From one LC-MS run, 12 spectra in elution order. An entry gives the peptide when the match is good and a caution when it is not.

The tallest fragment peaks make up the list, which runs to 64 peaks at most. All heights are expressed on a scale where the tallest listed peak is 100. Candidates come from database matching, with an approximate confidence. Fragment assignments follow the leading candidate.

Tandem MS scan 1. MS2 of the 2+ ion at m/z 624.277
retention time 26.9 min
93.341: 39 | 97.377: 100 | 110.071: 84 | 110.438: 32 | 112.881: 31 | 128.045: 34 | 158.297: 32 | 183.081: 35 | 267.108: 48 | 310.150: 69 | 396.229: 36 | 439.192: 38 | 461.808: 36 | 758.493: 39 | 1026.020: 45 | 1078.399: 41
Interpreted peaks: -
Sequence: no peptide assigned

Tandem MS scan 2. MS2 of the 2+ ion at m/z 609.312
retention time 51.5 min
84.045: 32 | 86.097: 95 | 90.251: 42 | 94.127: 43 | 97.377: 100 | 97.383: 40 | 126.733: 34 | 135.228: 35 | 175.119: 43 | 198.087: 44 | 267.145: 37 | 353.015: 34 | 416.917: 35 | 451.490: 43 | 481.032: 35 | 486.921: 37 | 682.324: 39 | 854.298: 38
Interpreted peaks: -
Sequence: no peptide assigned

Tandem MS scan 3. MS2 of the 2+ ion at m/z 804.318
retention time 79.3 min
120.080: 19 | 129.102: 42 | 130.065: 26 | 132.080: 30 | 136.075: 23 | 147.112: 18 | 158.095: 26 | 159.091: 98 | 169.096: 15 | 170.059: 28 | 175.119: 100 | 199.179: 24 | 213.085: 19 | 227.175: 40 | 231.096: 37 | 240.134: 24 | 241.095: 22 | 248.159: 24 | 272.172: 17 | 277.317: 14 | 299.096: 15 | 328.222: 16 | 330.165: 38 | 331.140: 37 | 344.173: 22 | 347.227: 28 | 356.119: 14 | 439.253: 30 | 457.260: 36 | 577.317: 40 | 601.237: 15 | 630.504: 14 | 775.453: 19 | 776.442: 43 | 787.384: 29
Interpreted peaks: -
Sequence: not identified

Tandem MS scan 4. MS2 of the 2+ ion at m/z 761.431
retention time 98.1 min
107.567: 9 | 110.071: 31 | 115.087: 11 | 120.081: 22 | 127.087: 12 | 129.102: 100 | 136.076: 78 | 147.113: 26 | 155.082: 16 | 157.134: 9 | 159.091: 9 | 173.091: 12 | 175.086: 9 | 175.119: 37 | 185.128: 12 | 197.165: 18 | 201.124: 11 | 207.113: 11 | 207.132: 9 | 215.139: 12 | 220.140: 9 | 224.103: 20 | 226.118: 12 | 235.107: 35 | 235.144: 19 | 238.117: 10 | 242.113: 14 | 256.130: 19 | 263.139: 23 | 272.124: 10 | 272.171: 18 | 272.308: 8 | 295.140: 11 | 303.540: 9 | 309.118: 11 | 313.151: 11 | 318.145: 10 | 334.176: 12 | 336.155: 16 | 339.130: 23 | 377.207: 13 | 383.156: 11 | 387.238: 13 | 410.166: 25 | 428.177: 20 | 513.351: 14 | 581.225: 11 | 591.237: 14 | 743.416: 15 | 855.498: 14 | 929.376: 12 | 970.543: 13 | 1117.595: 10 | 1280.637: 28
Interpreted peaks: 147.113 is y1 +K | 513.351 is y4 +RPL | 855.498 is y7 +LND | 970.543 is y8 +D | 1117.595 is y9 +F | 129.102 is y1-H2O | 387.238 is b3-H2O | 120.081 is Imm-F | 136.076 is Imm-Y
Sequence: KLYFDLNDRPLK
Reliability: 85%
Runners-up: something else (prob. 15%)

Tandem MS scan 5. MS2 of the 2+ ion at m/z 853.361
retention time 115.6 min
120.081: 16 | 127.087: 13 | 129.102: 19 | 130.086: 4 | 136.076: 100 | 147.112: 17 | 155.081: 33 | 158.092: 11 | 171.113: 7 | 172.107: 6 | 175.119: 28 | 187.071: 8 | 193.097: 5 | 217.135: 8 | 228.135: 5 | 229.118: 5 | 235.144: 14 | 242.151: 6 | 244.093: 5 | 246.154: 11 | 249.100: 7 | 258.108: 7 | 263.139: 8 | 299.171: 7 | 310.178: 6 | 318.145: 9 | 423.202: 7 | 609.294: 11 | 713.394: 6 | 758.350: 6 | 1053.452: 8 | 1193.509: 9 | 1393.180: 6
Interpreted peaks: -
Sequence: none found

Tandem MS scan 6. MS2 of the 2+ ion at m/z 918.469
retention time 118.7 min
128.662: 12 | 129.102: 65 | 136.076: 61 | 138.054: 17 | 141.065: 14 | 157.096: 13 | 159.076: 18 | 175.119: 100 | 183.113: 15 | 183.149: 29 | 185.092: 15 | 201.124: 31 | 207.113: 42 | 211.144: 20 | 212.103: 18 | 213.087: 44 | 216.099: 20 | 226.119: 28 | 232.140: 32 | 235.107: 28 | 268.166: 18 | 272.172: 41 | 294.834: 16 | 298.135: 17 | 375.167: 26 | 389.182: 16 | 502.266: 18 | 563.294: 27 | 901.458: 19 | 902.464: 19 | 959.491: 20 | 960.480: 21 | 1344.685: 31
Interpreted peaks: 175.119 is y1 +R | 563.294 is y5 | 902.464 is y8 +PLE | 959.491 is y9 +G | 1344.685 is y14 | 235.107 is b2 +SF | 375.167 is b4-H2O | 207.113 is a2 | 216.099 is int. GSA | 226.119 is int. AGP | 268.166 is int. GPL | 389.182 is int. PGYA | 136.076 is Imm-Y
Sequence: SFASVGSAVAGPLEPGYAR
Reliability: 85%
Runners-up: something else (prob. 15%)

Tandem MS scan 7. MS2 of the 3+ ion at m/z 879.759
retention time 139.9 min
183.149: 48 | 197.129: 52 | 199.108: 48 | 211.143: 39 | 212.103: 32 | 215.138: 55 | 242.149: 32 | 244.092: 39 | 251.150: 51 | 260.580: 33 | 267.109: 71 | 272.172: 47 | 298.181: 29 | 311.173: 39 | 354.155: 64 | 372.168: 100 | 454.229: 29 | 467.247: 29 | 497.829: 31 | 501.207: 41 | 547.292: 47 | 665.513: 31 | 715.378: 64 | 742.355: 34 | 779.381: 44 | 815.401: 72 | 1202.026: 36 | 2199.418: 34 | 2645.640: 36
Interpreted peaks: -
Sequence: unidentified

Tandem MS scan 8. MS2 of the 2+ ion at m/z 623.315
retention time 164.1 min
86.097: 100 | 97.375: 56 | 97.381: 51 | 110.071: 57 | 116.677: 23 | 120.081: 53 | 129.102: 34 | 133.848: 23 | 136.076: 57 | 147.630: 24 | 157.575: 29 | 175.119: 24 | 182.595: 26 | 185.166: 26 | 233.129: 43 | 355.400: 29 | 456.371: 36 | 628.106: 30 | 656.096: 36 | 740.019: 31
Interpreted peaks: -
Sequence: not identified

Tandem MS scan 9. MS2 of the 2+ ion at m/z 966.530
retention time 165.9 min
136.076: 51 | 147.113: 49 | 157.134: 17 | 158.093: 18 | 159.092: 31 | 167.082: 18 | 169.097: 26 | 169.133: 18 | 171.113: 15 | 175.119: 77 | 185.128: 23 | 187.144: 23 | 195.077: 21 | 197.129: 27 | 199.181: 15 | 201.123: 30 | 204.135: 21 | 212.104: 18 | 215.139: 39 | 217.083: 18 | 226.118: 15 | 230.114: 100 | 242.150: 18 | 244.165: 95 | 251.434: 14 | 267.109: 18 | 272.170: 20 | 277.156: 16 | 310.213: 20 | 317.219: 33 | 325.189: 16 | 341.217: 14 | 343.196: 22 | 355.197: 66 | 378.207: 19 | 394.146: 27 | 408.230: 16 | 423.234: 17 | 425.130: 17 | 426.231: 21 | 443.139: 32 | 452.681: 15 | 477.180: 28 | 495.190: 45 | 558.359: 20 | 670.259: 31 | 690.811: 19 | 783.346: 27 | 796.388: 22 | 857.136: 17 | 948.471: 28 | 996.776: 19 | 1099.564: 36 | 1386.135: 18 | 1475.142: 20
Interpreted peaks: 147.113 is y1 +K | 204.135 is y2 +G | 317.219 is y3 +L | 558.359 is y6 +GAI | 1099.564 is y11 | 230.114 is b2 +TQ | 343.196 is b3 +L | 212.104 is b2-H2O | 325.189 is b3-H2O | 426.231 is b4-H2O | 242.150 is int. GAI | 341.217 is int. VGAI | 443.139 is int. PDDD | 136.076 is Imm-Y
Sequence: TQLTLYLPDDDVGAILGK
Reliability: 80%
Runners-up: something else (prob. 20%)

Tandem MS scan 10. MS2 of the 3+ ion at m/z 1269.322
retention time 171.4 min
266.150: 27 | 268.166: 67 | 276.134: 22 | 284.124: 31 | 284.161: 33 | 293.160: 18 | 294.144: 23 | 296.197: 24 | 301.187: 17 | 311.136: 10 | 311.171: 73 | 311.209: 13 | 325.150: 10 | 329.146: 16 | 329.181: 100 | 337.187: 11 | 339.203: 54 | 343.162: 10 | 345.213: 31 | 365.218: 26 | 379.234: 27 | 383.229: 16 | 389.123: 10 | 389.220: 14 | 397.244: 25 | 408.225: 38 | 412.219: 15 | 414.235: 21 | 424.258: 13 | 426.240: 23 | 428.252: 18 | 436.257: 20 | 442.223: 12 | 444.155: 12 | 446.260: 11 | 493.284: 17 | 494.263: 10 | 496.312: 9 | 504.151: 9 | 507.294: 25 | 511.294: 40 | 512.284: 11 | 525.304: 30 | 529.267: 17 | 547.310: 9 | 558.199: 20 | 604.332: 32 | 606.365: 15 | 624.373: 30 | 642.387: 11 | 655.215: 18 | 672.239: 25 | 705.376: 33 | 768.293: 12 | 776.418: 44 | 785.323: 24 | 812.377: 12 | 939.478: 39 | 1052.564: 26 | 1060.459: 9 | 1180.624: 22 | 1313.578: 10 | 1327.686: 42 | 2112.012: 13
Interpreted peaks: 345.213 is y3 +TPK | 446.260 is y4 +T | 547.310 is y5 +T | 604.332 is y6 +G | 705.376 is y7 +T | 776.418 is y8 +A | 939.478 is y9 +Y | 1052.564 is y10 +L | 1180.624 is y11 +Q | 1327.686 is y12 +F | 2112.012 is y19 | 329.181 is b3 +SLQ | 428.252 is b4 +V | 642.387 is b6 +TL | 311.171 is b3-H2O | 511.294 is b5-H2O | 624.373 is b6-H2O | 301.187 is a3 | 266.150 is int. SVP-H2O | 268.166 is int. PVA | 284.124 is int. PAD | 284.161 is int. SVP | 329.146 is int. PSSG | 339.203 is int. PVAA | 389.123 is int. C(cam)NN | 389.220 is int. IFQ | 444.155 is int. PADC(cam) | 504.151 is int. DC(cam)NN | 525.304 is int. PVAASV | 558.199 is int. PADC(cam)N | 672.239 is int. PADC(cam)NN
Sequence: SLQVTLPVAASVPSSGLSPADC(cam)NNIFQLYATGTTTPK
Reliability: 90%

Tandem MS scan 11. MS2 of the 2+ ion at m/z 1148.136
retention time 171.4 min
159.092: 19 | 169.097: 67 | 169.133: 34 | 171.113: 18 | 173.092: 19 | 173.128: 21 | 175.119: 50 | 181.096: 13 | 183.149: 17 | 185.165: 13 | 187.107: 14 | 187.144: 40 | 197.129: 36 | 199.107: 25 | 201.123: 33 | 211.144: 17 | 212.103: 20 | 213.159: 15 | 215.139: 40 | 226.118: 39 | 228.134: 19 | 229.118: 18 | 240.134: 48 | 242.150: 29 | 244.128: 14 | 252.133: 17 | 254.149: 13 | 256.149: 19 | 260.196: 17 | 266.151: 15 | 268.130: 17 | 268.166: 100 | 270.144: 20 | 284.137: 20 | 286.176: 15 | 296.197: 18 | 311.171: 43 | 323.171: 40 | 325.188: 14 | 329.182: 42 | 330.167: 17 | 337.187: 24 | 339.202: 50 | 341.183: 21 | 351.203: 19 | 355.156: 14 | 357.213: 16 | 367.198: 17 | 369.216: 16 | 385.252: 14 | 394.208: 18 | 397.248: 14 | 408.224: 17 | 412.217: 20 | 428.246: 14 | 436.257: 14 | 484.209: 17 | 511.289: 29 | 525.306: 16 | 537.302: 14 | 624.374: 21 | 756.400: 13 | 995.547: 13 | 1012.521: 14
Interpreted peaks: -
Sequence: unidentified

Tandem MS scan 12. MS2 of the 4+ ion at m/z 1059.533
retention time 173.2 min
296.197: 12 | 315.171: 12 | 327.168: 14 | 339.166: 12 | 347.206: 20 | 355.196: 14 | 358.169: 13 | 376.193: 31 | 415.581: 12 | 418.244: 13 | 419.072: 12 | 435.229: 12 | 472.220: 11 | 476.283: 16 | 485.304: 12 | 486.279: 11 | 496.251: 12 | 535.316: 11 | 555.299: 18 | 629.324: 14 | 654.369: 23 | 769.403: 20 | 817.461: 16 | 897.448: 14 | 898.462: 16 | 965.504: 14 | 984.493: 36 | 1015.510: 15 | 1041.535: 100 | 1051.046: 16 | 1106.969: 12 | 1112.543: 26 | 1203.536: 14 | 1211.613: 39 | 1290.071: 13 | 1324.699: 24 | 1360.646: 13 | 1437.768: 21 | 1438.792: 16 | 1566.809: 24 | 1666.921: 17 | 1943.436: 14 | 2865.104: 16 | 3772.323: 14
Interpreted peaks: 347.206 is y3 +ATR | 418.244 is y4 +A | 555.299 is y5 +H | 654.369 is y6 +V | 769.403 is y7 +D | 897.448 is y9 +GA | 984.493 is y10 +S | 1112.543 is y11 +Q | 1211.613 is y12 +V | 1324.699 is y13 +L | 1437.768 is y14 +I | 1566.809 is y15 +E | 1203.536 is b13 | 376.193 is y7-H2O++ | 339.166 is b4-H2O | 355.196 is int. GVTP
Sequence: GADIEQTSSGGVTPLIQAVQC(cam)GAEQAVEILVQSGADVHAATR picked at isotope +1
Reliability: 90%

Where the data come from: The biological source of the sample is Chlamydomonas reinhardtii. The study characterises the ciliary glycocalyx of Chlamydomonas reinhardtii, whose main component is the mucin-like glycoprotein FMG1B, using cryo-EM, cryo-ET and proteomics, and compares wild type with fmg1b and fmg1a-fmg1b mutants. The runs deposited here are in-source CID LC-MS/MS analyses of isolated cilia from the wild-type strain, used to identify N-glycosites of FMG1B. Proteolysis was carried out with trypsin. Instrument used: Q Exactive HF. Fragmentation used: HCD.